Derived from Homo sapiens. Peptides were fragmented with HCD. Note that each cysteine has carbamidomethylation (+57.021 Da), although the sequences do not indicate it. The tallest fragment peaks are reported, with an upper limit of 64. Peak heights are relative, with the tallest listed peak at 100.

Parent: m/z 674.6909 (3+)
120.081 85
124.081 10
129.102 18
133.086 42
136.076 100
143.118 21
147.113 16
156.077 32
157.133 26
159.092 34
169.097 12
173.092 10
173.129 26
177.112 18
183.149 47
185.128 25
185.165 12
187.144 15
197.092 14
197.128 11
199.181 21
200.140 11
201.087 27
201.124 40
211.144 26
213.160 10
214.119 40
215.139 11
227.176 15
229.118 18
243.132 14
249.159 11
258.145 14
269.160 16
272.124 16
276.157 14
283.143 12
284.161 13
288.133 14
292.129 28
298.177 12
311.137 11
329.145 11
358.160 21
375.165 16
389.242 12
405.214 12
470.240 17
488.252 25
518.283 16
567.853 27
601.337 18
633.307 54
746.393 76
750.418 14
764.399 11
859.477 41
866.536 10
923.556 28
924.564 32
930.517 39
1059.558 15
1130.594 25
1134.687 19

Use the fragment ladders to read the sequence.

For precursor m/z 674.6909 and charge 3+: neutral mass 2021.051 Da.

y ions read from the C-terminal end; the starting point is water plus a proton (19.018):
y1 147.113: +128.095 = K
y2 276.157: +129.044 = E
y3 389.242: +113.085 = L/I
y4 518.283: +129.041 = E
y5 633.307: +115.024 = D
y6 746.393: +113.086 = L/I
y7 859.477: +113.084 = L/I
y8 930.517: +71.040 = A
y9 1059.558: +129.041 = E
y10 1130.594: +71.036 = A
Delta mass, final y ion to intact peptide (MH+): 891.46 = an open gap

Here is the b series, read from the N-terminus and starting from a proton (1.007):
b2 201.124: +200.117 = a mass that would fit L/I + S, or T + V
b4 488.252: +287.128 = a mass that would fit M + R, or T + W
b5 601.337: +113.085 = L/I
b6 764.399: +163.062 = Y

b 764.399 plus y 1130.594 differs from the neutral mass plus two protons by 128.07 = Q

So far the sequence reads [200.117 Da][287.128 Da]LYQAEALLDELEK, with masses in place of the unread parts. L = Leu or Ile.

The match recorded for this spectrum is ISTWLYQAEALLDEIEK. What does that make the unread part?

IS accounts for the 200.117 gap (calc. 200.116).
TW accounts for the 287.128 gap (calc. 287.127).
Calculated mass 2021.036 Da; observed 2021.051 Da.

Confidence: high
Peak labels: y1-H2O = 129.102, Imm-Y = 136.076, y1 = 147.113, internal-AL-CO = 157.133, Imm-W = 159.092, internal-AE-CO = 173.092, a2 = 173.129, internal-AL = 185.128, internal-LL-CO = 199.181, internal-AE = 201.087, b2 = 201.124, internal-EI-CO = 215.139, internal-LL = 227.176, internal-LD = 229.118, internal-EI = 243.132, y2-H2O = 258.145, internal-AEA = 272.124, y2 = 276.157, b3-H2O = 284.161, internal-TW = 288.133, internal-YQ = 292.129, internal-QAE-H2O = 311.137, internal-QAE = 329.145, internal-LDE = 358.160, internal-STW = 375.165, y3 = 389.242, internal-LYQ = 405.214, b4-H2O = 470.240, b4 = 488.252, y4 = 518.283, b5 = 601.337, y5 = 633.307, y6 = 746.393, b6 = 764.399, y7 = 859.477, y8 = 930.517, y9 = 1059.558, y10 = 1130.594